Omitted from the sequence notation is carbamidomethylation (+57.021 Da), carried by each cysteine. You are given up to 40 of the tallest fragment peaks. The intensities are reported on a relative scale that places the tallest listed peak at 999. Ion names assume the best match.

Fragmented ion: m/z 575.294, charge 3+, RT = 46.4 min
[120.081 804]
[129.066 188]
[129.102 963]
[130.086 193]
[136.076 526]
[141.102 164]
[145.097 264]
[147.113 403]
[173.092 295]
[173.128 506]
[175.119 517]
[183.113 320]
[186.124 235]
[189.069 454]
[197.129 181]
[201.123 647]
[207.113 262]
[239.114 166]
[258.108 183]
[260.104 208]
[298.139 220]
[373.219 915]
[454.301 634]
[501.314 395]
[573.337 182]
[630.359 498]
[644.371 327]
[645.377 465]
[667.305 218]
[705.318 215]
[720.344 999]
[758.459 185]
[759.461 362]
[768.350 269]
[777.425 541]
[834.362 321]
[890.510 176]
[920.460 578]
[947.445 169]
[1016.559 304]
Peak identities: 175.119 y1, 373.219 y3, 501.314 y4, 630.359 y5, 777.425 y6, 890.510 y7, 186.124 b2, 705.318 b6, 834.362 b7, 947.445 b8, 120.081 imm F
Assignment: KGFDQEEIFEKPTR
Reliability: 0.99
Modified residues: none
Calculated monoisotopic mass: 1722.8577 Da
Intensity explained: 31%
Cleavages seen: 8 of 13
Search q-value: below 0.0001
Measured neutral mass: 1722.860 Da

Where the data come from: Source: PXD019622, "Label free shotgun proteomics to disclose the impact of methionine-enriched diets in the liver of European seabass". The sample is from Dicentrarchus labrax. The sample: material: liver; time: 85 days of feeding. The protease used was trypsin. The spectra were recorded on Q Exactive.